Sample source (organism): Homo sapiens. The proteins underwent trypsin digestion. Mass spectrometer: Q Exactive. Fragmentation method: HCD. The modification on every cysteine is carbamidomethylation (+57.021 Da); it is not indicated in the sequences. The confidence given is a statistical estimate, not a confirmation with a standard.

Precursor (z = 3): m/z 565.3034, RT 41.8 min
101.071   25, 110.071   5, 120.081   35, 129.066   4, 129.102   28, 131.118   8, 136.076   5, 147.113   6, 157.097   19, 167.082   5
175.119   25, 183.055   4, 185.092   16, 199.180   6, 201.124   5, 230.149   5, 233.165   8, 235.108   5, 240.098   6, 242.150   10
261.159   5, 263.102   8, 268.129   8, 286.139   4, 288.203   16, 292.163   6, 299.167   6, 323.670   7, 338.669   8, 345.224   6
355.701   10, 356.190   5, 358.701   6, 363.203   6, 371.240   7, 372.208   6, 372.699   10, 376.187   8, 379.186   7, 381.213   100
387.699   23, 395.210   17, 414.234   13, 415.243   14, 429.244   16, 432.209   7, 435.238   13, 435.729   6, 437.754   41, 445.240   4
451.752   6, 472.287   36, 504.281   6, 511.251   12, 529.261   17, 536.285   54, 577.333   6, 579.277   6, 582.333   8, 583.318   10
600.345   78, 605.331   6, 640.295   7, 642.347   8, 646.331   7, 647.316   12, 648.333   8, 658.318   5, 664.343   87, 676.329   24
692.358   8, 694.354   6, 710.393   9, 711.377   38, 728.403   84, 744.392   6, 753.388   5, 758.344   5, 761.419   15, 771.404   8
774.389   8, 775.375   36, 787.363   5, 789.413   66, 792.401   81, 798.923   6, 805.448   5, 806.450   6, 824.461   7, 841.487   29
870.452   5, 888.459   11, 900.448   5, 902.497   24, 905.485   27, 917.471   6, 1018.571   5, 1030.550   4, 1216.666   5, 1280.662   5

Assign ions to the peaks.
175.119 is y1, 288.203 is y2, 435.238 is y3, 536.285 is y4, 664.343 is y5, 792.401 is y6, 905.485 is y7, 1018.571 is y8, 583.318 is y9 2+, 1280.662 is y10, 798.923 is y13 2+, 185.092 is b2, 286.139 is b3, 414.234 is b4, 529.261 is b5, 676.329 is b6, 338.669 is b6 2+, 789.413 is b7, 395.210 is b7 2+, 902.497 is b8, 451.752 is b8 2+, 1030.550 is b9, 371.240 is y3-CH4SO, 472.287 is y4-CH4SO, 600.345 is y5-CH4SO, 646.331 is y5-H2O, 647.316 is y5-NH3, 323.670 is y5-H2O 2+, 728.403 is y6-CH4SO, 774.389 is y6-H2O, 775.375 is y6-NH3, 387.699 is y6-H2O 2+, 841.487 is y7-CH4SO, 888.459 is y7-NH3, 1216.666 is y10-CH4SO, 167.082 is b2-H2O, 268.129 is b3-H2O, 511.251 is b5-H2O, 658.318 is b6-H2O, 771.404 is b7-H2O, 157.097 is a2, 648.333 is a6, 761.419 is a7, 230.149 is internal TK, 233.165 is internal FL-CO, 235.108 is internal DF-CO, 242.150 is internal LQ, 261.159 is internal FL, 263.102 is internal DF, 376.187 is internal DFL, 432.209 is internal STKD, 504.281 is internal KDFL, 101.071 is imm(Q), 120.081 is imm(F)

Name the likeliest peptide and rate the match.
PSTKDFLLQQTM[+15.9949]LR (99%)

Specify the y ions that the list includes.
y1, y2, y3, y4, y5, y6, y7, y8, y9, y10 and y13.

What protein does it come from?
Lactoylglutathione lyase (GLO1, Q04760), residues 25 to 38.